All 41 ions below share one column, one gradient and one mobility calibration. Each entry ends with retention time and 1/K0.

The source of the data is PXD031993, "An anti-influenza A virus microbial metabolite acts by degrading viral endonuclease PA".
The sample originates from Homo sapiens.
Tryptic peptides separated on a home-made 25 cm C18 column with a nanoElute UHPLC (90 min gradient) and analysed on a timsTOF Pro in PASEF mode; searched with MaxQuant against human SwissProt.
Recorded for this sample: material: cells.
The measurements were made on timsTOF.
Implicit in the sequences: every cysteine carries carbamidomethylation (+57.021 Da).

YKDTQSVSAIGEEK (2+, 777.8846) RT 13.1 min; 1/K0 = 1.027
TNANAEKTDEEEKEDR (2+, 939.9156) RT 6.5 min; 1/K0 = 1.144
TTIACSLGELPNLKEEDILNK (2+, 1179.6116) RT 64.3 min; 1/K0 = 1.313
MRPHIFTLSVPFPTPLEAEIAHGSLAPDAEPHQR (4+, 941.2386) RT 73.7 min; 1/K0 = 1.138
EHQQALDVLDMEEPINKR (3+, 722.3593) RT 44.1 min; 1/K0 = 0.989
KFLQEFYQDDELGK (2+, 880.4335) RT 46.6 min; 1/K0 = 1.109
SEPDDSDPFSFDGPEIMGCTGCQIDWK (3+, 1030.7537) RT 78.8 min; 1/K0 = 1.021
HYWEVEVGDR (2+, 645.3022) RT 30.7 min; 1/K0 = 0.928
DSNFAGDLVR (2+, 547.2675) RT 37.9 min; 1/K0 = 0.875
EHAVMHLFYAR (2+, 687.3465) RT 32.2 min; 1/K0 = 0.999
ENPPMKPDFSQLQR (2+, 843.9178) RT 35.0 min; 1/K0 = 1.064
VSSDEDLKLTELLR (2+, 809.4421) RT 56.4 min; 1/K0 = 1.088
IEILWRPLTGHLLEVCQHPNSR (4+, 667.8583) RT 61.4 min; 1/K0 = 0.922
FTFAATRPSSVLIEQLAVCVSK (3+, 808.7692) RT 77.6 min; 1/K0 = 1.062
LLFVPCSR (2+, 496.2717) RT 47.6 min; 1/K0 = 0.850
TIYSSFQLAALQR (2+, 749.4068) RT 60.8 min; 1/K0 = 1.044
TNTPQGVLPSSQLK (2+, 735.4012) RT 32.1 min; 1/K0 = 1.037
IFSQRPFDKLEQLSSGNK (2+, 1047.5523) RT 43.8 min; 1/K0 = 1.208
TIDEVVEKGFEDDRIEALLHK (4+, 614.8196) RT 62.1 min; 1/K0 = 0.869
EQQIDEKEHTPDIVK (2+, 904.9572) RT 15.9 min; 1/K0 = 1.137
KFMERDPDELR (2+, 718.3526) RT 15.2 min; 1/K0 = 0.989
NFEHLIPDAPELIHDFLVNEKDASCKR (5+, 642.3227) RT 79.5 min; 1/K0 = 0.888
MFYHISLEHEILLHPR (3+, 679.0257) RT 51.1 min; 1/K0 = 0.948
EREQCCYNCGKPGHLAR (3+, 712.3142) RT 7.2 min; 1/K0 = 0.897
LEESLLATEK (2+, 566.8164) RT 31.6 min; 1/K0 = 0.916
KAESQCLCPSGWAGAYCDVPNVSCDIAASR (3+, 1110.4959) RT 57.0 min; 1/K0 = 1.071
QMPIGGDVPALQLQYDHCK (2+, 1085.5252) RT 53.8 min; 1/K0 = 1.244
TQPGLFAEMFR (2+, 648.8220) RT 69.5 min; 1/K0 = 0.935
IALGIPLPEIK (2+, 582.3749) RT 75.6 min; 1/K0 = 0.938
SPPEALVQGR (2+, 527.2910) RT 20.6 min; 1/K0 = 0.849
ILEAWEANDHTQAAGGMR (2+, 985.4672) RT 34.2 min; 1/K0 = 1.208
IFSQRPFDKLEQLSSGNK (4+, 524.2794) RT 43.8 min; 1/K0 = 0.841
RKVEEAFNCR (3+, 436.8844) RT 7.7 min; 1/K0 = 0.760
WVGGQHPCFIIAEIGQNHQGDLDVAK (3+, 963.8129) RT 58.7 min; 1/K0 = 1.050
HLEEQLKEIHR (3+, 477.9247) RT 13.1 min; 1/K0 = 0.789
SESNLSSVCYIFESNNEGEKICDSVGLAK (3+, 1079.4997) RT 65.4 min; 1/K0 = 1.068
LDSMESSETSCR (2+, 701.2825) RT 10.6 min; 1/K0 = 0.983
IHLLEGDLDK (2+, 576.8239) RT 34.0 min; 1/K0 = 0.926
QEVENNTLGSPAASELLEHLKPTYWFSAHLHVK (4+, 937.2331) RT 76.7 min; 1/K0 = 1.094
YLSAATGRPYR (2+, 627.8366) RT 13.4 min; 1/K0 = 0.979
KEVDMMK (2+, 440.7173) RT 9.0 min; 1/K0 = 0.805